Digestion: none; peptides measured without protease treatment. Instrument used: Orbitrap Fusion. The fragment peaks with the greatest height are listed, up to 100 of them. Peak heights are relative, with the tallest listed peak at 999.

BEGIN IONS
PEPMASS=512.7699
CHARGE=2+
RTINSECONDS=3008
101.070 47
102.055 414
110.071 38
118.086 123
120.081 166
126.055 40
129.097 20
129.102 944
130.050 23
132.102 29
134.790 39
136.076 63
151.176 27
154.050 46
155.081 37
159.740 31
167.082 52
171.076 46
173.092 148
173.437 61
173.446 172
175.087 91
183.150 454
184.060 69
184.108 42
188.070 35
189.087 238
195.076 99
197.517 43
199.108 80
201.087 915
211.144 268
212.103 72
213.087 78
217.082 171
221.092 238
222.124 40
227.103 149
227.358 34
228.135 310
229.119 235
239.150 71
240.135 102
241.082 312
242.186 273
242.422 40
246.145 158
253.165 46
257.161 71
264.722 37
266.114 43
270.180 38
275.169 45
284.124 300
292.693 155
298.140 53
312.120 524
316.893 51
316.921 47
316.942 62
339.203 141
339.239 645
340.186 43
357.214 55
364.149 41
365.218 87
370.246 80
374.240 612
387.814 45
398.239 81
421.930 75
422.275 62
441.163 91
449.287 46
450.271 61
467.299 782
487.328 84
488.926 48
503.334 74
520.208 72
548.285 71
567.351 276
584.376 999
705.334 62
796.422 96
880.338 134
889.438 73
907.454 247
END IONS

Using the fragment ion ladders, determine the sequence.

Charge 2+ and m/z 512.7699 put the neutral mass of the precursor at 1023.525 Da.

Series: y; read from: C-terminus; start: water plus a proton (19.018):
y1 118.086: +99.068 = V
y2 246.145: +128.059 = Q
y3 374.240: +128.095 = K
y4 487.328: +113.088 = L/I
y5 584.376: +97.048 = P
Interval from the last y ion to the full peptide (MH+): 440.16 = an unassigned stretch

Reading the b ions from the N-terminus, with a proton (1.007) as the start:
b2 241.082: +240.075 = a gap that may be C + H (this step gives no order)
b3 312.120: +71.038 = A
b4 441.163: +129.043 = E
b? 907.454: +466.291 = an unassigned stretch
Remaining mass between the last b ion and MH+ - H2O: 99.07 = V

Partial sequence: (240.075 Da)AEPLKQV. Mass does not tell L from I, so L stands for either.

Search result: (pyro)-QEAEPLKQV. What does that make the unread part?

Gap 240.075 -> (pyro)-QE (240.075)
Peptide mass: 1023.524 Da (calculated).

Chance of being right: 99%
Annotated peaks: imm. Q 101.070, imm. E 102.055, y1 118.086, a2 213.087, y2-H2O 228.135, y2-NH3 229.119, b2 241.082, y2 246.145, a3 284.124, y5²⁺ 292.693, internal AEP 298.140, b3 312.120, internal PLK 339.239, internal EPL 340.186, y6²⁺ 357.214, internal LKQ 370.246, y3 374.240, b4 441.163, internal PLKQ 467.299, y4 487.328, b5-H2O 520.208, y5-NH3 567.351, y5 584.376, b8-H2O 889.438, b8 907.454